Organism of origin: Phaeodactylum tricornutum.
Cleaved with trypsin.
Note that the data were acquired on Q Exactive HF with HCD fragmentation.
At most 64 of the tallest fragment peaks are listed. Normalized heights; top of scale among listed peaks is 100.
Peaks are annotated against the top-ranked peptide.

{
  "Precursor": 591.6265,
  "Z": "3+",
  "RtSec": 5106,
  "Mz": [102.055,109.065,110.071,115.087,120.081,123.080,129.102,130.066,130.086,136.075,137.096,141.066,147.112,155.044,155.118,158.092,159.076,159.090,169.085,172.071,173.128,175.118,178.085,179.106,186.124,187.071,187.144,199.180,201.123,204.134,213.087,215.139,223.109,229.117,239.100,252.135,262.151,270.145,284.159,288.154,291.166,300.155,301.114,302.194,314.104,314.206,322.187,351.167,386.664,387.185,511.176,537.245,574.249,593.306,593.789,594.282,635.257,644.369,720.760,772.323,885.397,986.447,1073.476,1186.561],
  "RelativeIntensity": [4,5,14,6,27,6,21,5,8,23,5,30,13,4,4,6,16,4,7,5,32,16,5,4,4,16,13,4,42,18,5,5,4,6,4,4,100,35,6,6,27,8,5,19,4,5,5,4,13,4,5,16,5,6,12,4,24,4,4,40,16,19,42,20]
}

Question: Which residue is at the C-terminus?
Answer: Arginine, i.e. R.

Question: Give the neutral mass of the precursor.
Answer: 1771.858 Da, i.e. (m/z − 1.00728) × 3.

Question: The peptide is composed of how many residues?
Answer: 16 amino acid residues.

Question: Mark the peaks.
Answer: 175.118 is y1 +R, 262.151 is y2 +S, 635.257 is y5 +EED, 772.323 is y6 +H, 386.664 is y6(2+), 885.397 is y7 +L, 986.447 is y8 +T, 1073.476 is y9 +S, 537.245 is y9(2+), 1186.561 is y10 +L, 593.789 is y10(2+), 187.071 is b2 +AD, 300.155 is b3 +L, 387.185 is b4 +S, 158.092 is y1-17, 159.076 is a2, 173.128 is internal LS-28, 187.144 is internal TL-28, 201.123 is internal LS, 215.139 is internal TL, 229.117 is internal DL, 270.145 is internal LSS-18, 288.154 is internal LSS, 314.206 is internal SIL, 511.176 is internal HEED, 102.055 is E immonium, 110.071 is H immonium

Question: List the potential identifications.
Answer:
- ADLSSILSTLHEEDSR (confidence 99%)

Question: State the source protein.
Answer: GYF domain-containing protein (PTTT1_LOCUS45594, A0A8J9SV53), residues 516 to 531.

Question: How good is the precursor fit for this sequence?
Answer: That is an error of -0.6 ppm, since the calculated m/z is 591.6269.